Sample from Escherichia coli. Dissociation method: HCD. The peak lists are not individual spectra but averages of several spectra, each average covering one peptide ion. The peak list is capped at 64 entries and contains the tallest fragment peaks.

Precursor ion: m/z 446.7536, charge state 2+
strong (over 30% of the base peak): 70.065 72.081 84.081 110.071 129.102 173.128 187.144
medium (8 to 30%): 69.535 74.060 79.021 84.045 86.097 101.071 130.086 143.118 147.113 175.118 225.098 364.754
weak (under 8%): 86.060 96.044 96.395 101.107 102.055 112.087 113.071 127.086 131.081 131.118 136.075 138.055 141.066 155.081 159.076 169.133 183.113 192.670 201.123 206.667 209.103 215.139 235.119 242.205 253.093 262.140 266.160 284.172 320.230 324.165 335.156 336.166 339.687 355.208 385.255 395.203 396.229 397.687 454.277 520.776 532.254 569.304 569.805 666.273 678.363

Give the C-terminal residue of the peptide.
The residue is lysine (K).

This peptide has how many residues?
8 residues.

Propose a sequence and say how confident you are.
TLSHVAHK
Chance of being right: 99%
Other candidates: -

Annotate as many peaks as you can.
immonium V 72.081
a1 74.060
immonium K-NH3 84.081
immonium L/I 86.097
immonium K 101.107
immonium H 110.071
y1-H2O 129.102
y1-NH3 130.086
y1 147.113
a2 187.144
b2 215.139
y2-H2O 266.160
y2 284.172
int(SHV) 324.165
y6++ 339.687
y3 355.208
int(SHVA) 395.203
y7++ 396.229
y4 454.277
y6 678.363

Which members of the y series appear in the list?
y1, y2, y3, y4, y6 and y7.